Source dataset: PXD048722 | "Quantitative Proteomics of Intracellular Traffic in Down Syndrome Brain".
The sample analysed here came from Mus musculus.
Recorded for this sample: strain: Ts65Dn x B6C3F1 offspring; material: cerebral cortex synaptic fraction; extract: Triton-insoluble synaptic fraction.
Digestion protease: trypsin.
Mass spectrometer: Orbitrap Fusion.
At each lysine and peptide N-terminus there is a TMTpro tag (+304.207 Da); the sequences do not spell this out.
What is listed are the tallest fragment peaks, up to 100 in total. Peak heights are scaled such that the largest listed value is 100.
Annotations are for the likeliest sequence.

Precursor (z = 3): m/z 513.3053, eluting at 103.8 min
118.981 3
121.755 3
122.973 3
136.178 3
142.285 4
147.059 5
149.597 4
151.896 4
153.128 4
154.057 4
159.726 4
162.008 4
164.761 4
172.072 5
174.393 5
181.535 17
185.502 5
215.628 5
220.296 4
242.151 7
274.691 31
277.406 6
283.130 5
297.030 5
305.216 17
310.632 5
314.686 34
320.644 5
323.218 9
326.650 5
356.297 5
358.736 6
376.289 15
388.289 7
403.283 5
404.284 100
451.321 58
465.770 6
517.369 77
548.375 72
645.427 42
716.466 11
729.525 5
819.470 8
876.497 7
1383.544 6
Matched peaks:
451.321  y1
548.375  y2
274.691  y2 2+
404.284  b1
517.369  b2
645.427  b3
716.466  b4
819.470  b5
876.497  b6
376.289  a1
172.072  internal GN
242.151  internal IQ
305.216  whole tag
Best hit: VIQACGNPK 99%
Mods: only the fixed ones | Formula: C55[13C]14H118N14[15N]4O18S | Error: -0.2 ppm | Share of listed intensity explained: 69% | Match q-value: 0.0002 | From protein: Glypican-1 (Gpc1, Q9QZF2) | Location: 338-346 | Species: Mus musculus